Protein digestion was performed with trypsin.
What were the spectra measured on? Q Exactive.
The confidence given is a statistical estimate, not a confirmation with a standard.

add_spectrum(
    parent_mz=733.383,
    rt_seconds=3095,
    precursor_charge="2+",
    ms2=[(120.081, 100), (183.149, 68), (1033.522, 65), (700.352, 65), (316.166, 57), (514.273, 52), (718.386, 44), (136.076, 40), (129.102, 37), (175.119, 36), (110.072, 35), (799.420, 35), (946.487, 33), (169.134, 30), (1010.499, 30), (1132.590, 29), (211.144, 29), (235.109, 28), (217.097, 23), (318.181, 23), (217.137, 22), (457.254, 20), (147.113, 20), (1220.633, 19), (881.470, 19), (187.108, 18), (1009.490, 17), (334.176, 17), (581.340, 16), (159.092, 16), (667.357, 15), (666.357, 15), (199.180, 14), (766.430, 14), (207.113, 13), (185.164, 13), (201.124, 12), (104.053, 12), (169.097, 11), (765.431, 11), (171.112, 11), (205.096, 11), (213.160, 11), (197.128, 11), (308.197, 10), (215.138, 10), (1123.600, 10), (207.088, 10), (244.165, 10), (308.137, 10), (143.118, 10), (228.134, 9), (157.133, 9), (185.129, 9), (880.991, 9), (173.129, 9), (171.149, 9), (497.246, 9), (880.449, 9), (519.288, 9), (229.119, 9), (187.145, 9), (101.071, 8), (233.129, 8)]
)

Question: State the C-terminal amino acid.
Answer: Arginine, written R.

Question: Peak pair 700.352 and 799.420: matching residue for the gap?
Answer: Peak-to-peak difference 99.068; matches valine (V), residue mass 99.068.

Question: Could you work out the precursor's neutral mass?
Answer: Applying (m/z − 1.00728) × 2 yields 1464.751 Da.

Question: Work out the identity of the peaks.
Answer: imm(Q) at 101.07; imm(F) at 120.08; imm(W) at 159.09; internal-SV-18 at 169.10; y1 at 175.12; internal-SV at 187.11; a2 at 207.11; b2-18 at 217.10; b2 at 235.11; b3-18 at 316.17; b3 at 334.18; y4 at 457.25; y5-17 at 497.25; y5 at 514.27; y6 at 700.35; y7 at 799.42; y8 at 946.49; y9 at 1033.52; y10 at 1132.59

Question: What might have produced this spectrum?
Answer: FSVVSFVWGPGQR 99%